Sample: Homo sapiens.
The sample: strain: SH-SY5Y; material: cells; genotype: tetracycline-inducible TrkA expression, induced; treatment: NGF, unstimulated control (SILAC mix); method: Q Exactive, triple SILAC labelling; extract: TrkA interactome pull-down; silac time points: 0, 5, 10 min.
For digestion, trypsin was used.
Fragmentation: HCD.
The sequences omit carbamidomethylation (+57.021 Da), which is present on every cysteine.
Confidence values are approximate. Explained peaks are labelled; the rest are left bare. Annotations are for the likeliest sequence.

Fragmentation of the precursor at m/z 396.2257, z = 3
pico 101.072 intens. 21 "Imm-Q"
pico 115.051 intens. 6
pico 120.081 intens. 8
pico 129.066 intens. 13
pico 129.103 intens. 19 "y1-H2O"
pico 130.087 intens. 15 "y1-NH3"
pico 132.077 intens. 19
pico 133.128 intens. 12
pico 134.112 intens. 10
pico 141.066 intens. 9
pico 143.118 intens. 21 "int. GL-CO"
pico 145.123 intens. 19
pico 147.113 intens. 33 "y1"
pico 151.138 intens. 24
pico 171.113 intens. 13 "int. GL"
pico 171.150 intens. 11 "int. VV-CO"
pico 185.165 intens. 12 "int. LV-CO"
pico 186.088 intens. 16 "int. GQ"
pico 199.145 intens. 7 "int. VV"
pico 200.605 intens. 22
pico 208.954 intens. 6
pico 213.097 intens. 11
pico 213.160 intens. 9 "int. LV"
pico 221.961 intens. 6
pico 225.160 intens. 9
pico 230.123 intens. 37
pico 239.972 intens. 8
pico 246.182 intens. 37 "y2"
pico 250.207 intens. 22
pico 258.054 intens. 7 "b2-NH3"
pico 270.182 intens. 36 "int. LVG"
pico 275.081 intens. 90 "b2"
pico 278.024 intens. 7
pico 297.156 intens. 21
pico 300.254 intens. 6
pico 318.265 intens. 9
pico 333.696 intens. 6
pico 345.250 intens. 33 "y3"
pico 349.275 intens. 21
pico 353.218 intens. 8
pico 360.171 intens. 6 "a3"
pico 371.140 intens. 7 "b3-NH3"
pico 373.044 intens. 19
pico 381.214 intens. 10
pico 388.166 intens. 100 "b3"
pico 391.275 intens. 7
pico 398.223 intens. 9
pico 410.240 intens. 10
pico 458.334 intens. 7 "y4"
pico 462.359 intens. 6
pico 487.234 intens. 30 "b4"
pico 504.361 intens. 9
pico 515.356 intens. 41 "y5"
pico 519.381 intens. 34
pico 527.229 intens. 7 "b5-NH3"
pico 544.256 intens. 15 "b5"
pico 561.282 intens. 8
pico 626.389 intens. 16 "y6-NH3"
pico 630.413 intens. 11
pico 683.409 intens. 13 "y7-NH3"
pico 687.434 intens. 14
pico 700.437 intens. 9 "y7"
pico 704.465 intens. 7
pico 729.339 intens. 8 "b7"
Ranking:
* NCLVGQGLVVK 0.99
Calculated monoisotopic mass: 1185.6540 Da
Intensity explained: 58%
Cleavages seen: 9 of 10
Source protein: High affinity nerve growth factor receptor (NTRK1, P04629)
Location: 655-665
Neutral mass: 1185.655 Da
Order taken from the database: N1-C2